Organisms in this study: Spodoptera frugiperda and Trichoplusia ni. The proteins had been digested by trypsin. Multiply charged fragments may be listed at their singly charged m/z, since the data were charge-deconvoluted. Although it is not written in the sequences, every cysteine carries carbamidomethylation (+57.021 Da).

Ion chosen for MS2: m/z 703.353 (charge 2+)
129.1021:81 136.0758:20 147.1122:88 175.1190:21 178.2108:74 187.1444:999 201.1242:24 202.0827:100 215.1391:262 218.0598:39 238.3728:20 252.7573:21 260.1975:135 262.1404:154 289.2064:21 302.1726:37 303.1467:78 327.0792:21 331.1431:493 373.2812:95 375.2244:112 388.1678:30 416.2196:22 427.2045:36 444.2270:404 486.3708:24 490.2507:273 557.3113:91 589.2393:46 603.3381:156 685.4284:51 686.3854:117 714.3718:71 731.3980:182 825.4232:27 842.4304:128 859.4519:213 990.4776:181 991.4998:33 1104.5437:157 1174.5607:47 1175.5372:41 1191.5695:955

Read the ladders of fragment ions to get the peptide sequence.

The 2+ precursor at m/z 703.353 corresponds to a neutral mass of 1404.691 Da.

y series, C-terminal residue first, counted from water plus a proton (19.018):
y1 147.1122: +128.0944 = K
y2 262.1404: +115.0282 = D
y3 375.2244: +113.0840 = L/I
y4 490.2507: +115.0263 = D
y5 603.3381: +113.0874 = L/I
y6 731.3980: +128.0599 = Q
y7 859.4519: +128.0539 = Q
y8 990.4776: +131.0257 = M
y10 1191.5695: +201.0919 = a mass that would fit N + S
The whole peptide (MH+) lies 214.13 above the last y ion, matching a mass that would fit L/I + T

Starting from a proton (1.007), the b series reads from the N-terminus:
b2 215.1391: +214.1318 = a mass that would fit L/I + T
b3 302.1726: +87.0335 = S
b4 416.2196: +114.0470 = N

Result: (214.1318 Da)SNMQQLDLDK, incomplete where a mass is shown. Any L could be I.

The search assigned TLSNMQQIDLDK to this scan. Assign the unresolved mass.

214.1318 = TL (calculated 214.132)
The peptide's calculated mass is 1404.692 Da.

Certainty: 0.99
Fragment matches: 129.1021 y1-H2O+ | 147.1122 y1+ | 187.1444 a2+ | 201.1242 int LS | 202.0827 int SN | 215.1391 b2+ | 262.1404 y2+ | 302.1726 b3+ | 375.2244 y3+ | 388.1678 int MQQ | 416.2196 b4+ | 490.2507 y4+ | 603.3381 y5+ | 714.3718 y6-NH3+ | 731.3980 y6+ | 842.4304 y7-NH3+ | 859.4519 y7+ | 990.4776 y8+ | 1104.5437 y9+ | 1174.5607 y10-NH3+ | 1191.5695 y10+